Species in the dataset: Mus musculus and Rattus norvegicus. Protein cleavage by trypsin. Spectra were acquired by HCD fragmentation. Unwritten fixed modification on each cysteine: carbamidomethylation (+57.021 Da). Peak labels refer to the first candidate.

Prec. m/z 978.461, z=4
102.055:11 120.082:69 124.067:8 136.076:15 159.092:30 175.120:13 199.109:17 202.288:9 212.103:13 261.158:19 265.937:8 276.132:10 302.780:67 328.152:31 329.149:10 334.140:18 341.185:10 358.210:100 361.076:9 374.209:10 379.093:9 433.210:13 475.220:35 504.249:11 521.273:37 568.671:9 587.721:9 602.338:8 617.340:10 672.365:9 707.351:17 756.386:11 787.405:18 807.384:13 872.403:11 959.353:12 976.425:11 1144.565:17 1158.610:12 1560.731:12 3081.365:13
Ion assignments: E immonium at 102.06 | F immonium at 120.08 | Y immonium at 136.08 | W immonium at 159.09 | int(PN) at 212.10 | y2+ at 261.16 | int(QEA) at 329.15 | b3+ at 334.14 | y3-NH3+ at 341.19 | y3+ at 358.21 | b4+ at 433.21 | b5+ at 504.25 | y4+ at 521.27 | b6+ at 617.34 | y5+ at 707.35
Best candidate: ADFVALLDQFGNHYIQEAVYGFEESCSIWYPNK
Match confidence: fairly high, 90%
Mods: only the fixed ones
Monoisotopic mass: 3909.7985 Da
Bond coverage: 8 of 32
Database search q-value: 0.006
Residues the ladder does not order: A1-F3, L7-I28, N32-K33